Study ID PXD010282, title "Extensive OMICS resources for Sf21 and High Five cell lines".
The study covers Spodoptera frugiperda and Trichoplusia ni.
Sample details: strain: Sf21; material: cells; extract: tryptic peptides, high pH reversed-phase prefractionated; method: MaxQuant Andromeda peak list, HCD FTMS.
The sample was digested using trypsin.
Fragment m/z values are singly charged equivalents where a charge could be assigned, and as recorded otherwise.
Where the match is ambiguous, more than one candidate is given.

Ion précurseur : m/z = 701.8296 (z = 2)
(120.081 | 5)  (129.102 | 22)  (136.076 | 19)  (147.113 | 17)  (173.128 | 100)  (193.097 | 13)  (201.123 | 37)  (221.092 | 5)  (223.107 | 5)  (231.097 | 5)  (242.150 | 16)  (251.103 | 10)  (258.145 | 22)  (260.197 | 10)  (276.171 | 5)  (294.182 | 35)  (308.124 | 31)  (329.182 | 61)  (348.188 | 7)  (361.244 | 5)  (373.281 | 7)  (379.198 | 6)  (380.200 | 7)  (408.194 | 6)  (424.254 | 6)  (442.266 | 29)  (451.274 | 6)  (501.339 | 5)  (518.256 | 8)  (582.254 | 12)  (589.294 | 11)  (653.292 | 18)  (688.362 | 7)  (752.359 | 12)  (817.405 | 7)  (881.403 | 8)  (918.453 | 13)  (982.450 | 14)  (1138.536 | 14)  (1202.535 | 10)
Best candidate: SIGYTEVASM[Oxidation]SNK - 99%
Modified residues: oxidation on M10 | Molecular formula: C58H95N15O23S | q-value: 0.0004 | Residues the ladder does not order: S1-I2, S9-M10, S11-N12
Fragment ions:
(120.081 | 5)(?)  (129.102 | 22)(y1-H2O)  (136.076 | 19)(Y immonium)  (147.113 | 17)(y1)  (173.128 | 100)(a2)  (193.097 | 13)(GY-CO internal)  (201.123 | 37)(b2)  (221.092 | 5)(GY internal)  (223.107 | 5)(?)  (231.097 | 5)(TE internal)  (242.150 | 16)(?)  (251.103 | 10)(?)  (258.145 | 22)(b3)  (260.197 | 10)(?)  (276.171 | 5)(?)  (294.182 | 35)(?)  (308.124 | 31)(?)  (329.182 | 61)(?)  (348.188 | 7)(y3)  (361.244 | 5)(?)  (373.281 | 7)(?)  (379.198 | 6)(?)  (380.200 | 7)(?)  (408.194 | 6)(?)  (424.254 | 6)(?)  (442.266 | 29)(?)  (451.274 | 6)(?)  (501.339 | 5)(?)  (518.256 | 8)(y5-CH4SO)  (582.254 | 12)(y5)  (589.294 | 11)(y6-CH4SO)  (653.292 | 18)(y6)  (688.362 | 7)(y7-CH4SO)  (752.359 | 12)(y7)  (817.405 | 7)(y8-CH4SO)  (881.403 | 8)(y8)  (918.453 | 13)(y9-CH4SO)  (982.450 | 14)(y9)  (1138.536 | 14)(y11-CH4SO)  (1202.535 | 10)(y11)